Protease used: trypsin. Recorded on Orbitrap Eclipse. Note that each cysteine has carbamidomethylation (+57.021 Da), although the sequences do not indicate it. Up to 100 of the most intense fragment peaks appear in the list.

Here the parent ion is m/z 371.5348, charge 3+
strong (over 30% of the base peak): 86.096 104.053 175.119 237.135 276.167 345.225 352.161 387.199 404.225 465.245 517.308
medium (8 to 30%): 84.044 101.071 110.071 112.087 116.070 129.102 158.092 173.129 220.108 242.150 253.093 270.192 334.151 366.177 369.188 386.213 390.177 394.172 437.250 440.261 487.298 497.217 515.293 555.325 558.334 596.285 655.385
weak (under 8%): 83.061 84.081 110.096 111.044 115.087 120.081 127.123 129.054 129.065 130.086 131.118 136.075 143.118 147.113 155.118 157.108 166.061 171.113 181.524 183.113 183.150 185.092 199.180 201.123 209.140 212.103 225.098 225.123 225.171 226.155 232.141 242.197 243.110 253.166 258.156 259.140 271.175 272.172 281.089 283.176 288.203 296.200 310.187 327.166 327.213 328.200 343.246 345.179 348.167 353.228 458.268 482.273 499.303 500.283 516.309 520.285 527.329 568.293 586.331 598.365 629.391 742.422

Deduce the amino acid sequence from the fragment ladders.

The precursor at m/z 371.5348, charge 3+, has a neutral mass of 1111.583 Da.

y ladder from the C-terminus, baseline water + proton = 19.018:
y1 175.119: +156.101 = R
y2 276.167: +101.048 = T
y3 404.225: +128.058 = Q
y4 517.308: +113.083 = L/I
MH+ - last y ion: 595.28 = an open gap

From a start of one proton (1.007), the b ions read from the N-terminal end:
b2 237.135: +236.128 = possibly H + V (order not shown)
b3 352.161: +115.026 = D
b4 465.245: +113.084 = L/I
b5 596.285: +131.040 = M

The steps fix [236.128 Da]DLMLQTR, where a mass stands for residues that they leave open. Leu and Ile weigh the same, so both are written L.

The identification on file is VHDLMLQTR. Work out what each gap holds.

236.128: VH, 236.127 by calculation
Whole peptide: calculated 1111.581 Da, measured 1111.583.

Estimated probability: 99%
Peak labels: 84.04: Q-NH3 immonium, 86.10: L/I immonium, 101.07: Q immonium, 104.05: M immonium, 110.07: H immonium, 112.09: R-NH3 immonium, 157.11: y1-H2O, 158.09: y1-NH3, 175.12: y1, 209.14: a2, 225.10: int HD-CO, 237.14: b2, 242.15: int LQ, 253.09: int HD, 258.16: y2-H2O, 259.14: y2-NH3, 276.17: y2, 334.15: b3-H2O, 352.16: b3, 366.18: int HDL, 386.21: y3-H2O, 387.20: y3-NH3, 404.23: y3, 437.25: a4, 465.25: b4, 497.22: int HDLM, 499.30: y4-H2O, 500.28: y4-NH3, 517.31: y4, 568.29: a5, 596.29: b5